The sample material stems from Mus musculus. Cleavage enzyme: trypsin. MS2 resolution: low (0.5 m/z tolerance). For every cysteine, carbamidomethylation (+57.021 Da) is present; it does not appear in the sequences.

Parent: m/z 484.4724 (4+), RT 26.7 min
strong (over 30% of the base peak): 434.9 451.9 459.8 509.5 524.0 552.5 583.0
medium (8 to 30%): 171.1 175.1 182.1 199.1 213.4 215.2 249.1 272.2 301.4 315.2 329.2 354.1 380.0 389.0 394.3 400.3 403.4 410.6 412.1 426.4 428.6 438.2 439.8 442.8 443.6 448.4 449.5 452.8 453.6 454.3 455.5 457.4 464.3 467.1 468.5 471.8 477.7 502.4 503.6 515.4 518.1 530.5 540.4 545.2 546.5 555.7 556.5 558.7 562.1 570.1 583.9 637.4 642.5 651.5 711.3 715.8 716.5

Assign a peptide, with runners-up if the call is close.
#1 DM[Oxidation]ELEHFDERDKAQR: 99%

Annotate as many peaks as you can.
175.1: y1
434.9: y10^3
451.9: y7^2
459.8: b7^2
502.4: y4
509.5: y8^2
583.0: y9^2

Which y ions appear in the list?
y1, y4, y7, y8, y9 and y10.